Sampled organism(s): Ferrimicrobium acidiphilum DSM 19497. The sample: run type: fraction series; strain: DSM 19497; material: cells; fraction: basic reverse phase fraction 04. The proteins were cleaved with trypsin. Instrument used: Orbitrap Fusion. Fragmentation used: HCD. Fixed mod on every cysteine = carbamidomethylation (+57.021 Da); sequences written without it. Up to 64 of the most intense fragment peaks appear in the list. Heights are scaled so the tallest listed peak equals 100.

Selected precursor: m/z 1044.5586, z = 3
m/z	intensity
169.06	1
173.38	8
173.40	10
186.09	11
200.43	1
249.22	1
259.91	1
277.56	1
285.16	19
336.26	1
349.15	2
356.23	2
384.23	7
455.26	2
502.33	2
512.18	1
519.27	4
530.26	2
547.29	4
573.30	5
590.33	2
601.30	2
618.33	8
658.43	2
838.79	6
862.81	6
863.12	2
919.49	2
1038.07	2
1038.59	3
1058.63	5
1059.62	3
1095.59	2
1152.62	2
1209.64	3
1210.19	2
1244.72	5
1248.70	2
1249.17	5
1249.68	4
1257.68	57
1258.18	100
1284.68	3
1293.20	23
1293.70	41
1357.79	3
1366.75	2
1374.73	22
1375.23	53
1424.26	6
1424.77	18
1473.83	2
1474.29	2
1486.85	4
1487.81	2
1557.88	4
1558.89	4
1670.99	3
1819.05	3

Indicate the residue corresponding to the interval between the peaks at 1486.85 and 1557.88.
The gap is 71.03, which matches alanine (A), residue mass 71.04.

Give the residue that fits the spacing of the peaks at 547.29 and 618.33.
A residue mass of 71.04, that of alanine (A), matches the observed gap of 71.04.

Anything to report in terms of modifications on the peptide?
No reportable modification.

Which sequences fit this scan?
GQVVYAPNLDQEFLAELSVSALEGVLNKK
Conf.: almost certain, 99%
Runners-up: nothing close

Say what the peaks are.
y23++ isotope 1258.18, y23++ 1257.68, y25++ isotope 1375.23, y24++ isotope 1293.70, y24++ 1293.20, y25++ 1374.73, b3+ 285.16, b2+ 186.09, b6+ 618.33, b4+ 384.23, y26++ 1424.26, y12+ 1244.72, y10+ 1058.63, y23-NH3++ 1249.17, y15+ isotope 1558.89, y15+ 1557.88, b5+ 547.29, y14+ 1486.85, y13+ 1357.79, y19++ isotope 1038.59, y24-NH3++ 1284.68, y16+ 1670.99, y6+ 658.43, y20++ 1095.59, b6-NH3+ 601.30, y4+ 502.33, b5-NH3+ 530.26, y19++ 1038.07, b2-NH3+ 169.06

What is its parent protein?
Glucokinase (glkA, A0A0D8FYT2), residues 71 to 99.